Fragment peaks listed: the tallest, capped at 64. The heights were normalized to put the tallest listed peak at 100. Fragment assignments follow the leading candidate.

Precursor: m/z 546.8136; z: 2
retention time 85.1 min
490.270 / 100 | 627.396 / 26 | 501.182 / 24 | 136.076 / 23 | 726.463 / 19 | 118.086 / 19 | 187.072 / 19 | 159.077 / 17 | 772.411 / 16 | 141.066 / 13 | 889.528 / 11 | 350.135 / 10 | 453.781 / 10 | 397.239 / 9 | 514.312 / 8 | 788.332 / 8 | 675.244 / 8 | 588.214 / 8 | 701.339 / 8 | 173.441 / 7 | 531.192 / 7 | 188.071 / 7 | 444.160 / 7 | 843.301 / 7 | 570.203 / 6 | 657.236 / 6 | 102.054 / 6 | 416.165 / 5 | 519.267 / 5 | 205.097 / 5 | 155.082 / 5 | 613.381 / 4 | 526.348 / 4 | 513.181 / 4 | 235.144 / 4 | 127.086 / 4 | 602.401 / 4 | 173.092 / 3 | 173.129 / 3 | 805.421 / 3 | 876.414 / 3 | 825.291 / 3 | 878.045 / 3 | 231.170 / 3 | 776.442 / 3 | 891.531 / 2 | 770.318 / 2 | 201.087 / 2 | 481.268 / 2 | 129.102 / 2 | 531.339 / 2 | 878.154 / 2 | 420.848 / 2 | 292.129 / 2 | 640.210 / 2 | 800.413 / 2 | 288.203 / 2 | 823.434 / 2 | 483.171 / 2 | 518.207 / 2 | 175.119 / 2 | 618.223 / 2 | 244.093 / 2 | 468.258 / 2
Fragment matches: immonium E (102.054), immonium Y (136.076), a2 (159.077), b2 (187.072), y2 (288.203), b3 (350.135), y7++ (453.781), b8++ (481.268), y4-NH3 (526.348), y5-NH3 (627.396), y6-NH3 (726.463), b7 (805.421), y7-NH3 (889.528)
Putative peptide: GEYVTVRRI - 0.95
Mods: none
Elemental formula: C48H81N15O14
Theoretical neutral mass: 1091.6087 Da
Mass error: +3.6 ppm
Intensity explained: 30%
Bond coverage: 4 of 8
Source protein: STE20-related kinase adapter protein alpha (STRADA, Q7RTN6)
Residues: 94-102
Measured neutral mass: 1091.613 Da

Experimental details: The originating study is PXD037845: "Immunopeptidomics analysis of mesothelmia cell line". This one is from Homo sapiens. Peptides analyzed as is, no protease digest. Note that the instrument was Orbitrap Fusion.